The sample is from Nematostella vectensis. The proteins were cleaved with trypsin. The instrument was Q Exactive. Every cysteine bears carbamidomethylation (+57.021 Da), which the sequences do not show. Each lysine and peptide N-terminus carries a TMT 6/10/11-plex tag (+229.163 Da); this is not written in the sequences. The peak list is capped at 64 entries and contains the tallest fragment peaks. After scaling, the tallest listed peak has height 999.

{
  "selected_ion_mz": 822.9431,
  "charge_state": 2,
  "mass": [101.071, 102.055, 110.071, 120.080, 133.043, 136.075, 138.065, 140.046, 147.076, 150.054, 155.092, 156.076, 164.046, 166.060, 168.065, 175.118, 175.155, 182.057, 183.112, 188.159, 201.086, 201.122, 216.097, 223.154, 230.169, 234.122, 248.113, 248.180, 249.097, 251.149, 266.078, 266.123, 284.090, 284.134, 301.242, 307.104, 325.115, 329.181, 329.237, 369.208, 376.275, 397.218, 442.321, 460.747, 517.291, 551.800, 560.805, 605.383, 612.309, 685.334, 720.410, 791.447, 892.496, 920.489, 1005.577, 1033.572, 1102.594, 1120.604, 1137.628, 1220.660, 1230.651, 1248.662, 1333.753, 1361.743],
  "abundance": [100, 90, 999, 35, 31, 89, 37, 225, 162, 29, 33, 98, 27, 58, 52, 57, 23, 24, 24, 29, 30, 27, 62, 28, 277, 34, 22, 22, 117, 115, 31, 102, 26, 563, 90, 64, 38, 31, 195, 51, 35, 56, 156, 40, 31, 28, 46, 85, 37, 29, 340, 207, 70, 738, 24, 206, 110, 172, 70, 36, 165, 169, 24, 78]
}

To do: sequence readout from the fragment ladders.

The precursor m/z of 822.9431 at charge 2+ translates to a neutral mass of 1643.872 Da.

For the y series, read from the C-terminus and start from water plus a proton (19.018):
y1 147.076: +128.058 = Q
y2 284.134: +137.058 = H
y3 397.218: +113.084 = L/I
y5 612.309: +215.091 = a gap that could be N + T, or Q + S
MH+ exceeds the last y ion by 1032.57, corresponding to a gap, left open

b series, N-terminal end first, starting from the mass of a proton (1.007):
b1 329.237: +328.230 = V with the terminal +229.16
b2 442.321: +113.084 = L/I
b3 605.383: +163.062 = Y
b4 720.410: +115.027 = D
b5 791.447: +71.037 = A
b6 920.489: +129.042 = E
b7 1033.572: +113.083 = L/I
b8 1120.604: +87.032 = S
b9 1248.662: +128.058 = Q
b10 1361.743: +113.081 = L/I
From the final b ion to the full peptide (MH+, water subtracted): 265.13 = a gap that could be H + Q

The matching peptide is VLYDAEISQIHQ; 1643.872 Da is its calculated mass. Telling L from I takes more than these masses.

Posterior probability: 0.99
Matched peaks: 101.071: immonium Q | 102.055: immonium E | 110.071: immonium H | 136.075: immonium Y | 147.076: y1 | 183.112: int. IS-H2O | 201.086: int. AE | 201.122: int. IS | 216.097: int. SQ | 223.154: int. IH-CO | 230.169: cleaved tag | 251.149: int. IH | 266.123: y2-H2O | 284.134: y2 | 301.242: a1 | 329.181: int. ISQ | 329.237: b1 | 397.218: y3 | 442.321: b2 | 605.383: b3 | 612.309: y5 | 720.410: b4 | 791.447: b5 | 892.496: a6 | 920.489: b6 | 1005.577: a7 | 1033.572: b7 | 1102.594: b8-H2O | 1120.604: b8 | 1220.660: a9 | 1230.651: b9-H2O | 1248.662: b9 | 1333.753: a10 | 1361.743: b10